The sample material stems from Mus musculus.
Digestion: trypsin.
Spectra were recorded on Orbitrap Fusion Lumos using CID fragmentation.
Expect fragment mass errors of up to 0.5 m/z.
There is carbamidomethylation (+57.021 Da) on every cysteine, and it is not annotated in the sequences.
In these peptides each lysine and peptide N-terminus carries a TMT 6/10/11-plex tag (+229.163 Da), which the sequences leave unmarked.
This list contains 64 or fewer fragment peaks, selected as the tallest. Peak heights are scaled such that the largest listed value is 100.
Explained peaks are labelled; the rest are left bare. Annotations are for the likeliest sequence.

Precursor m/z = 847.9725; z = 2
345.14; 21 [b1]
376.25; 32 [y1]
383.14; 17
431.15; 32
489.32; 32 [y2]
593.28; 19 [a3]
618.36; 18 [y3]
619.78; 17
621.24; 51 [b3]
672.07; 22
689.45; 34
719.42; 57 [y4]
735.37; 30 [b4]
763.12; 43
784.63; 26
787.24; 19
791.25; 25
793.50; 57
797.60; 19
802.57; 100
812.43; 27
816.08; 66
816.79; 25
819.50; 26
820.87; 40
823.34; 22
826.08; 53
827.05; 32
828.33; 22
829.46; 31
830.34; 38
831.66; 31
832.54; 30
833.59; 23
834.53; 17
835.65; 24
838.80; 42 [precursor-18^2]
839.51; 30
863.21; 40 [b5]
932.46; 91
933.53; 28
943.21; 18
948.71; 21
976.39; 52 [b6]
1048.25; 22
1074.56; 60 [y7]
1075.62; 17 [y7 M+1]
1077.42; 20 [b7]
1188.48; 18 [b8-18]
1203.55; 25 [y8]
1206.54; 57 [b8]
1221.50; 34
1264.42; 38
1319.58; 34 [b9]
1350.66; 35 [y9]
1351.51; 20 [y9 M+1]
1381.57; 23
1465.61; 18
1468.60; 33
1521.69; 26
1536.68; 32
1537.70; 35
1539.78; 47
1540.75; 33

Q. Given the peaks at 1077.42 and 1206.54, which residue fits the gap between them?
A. Observed difference: 129.12. Matching residue: glutamate (E). Residue mass: 129.04.

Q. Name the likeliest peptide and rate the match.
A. DFENQITELK, 0.99

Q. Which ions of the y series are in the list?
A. y1, y2, y3, y4, y7, y8 and y9.

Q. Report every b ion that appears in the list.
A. b1, b3, b4, b5, b6, b7, b8 and b9.

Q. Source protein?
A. CDK5 regulatory subunit-associated protein 2 (Cdk5rap2, Q8K389), residues 61 to 70.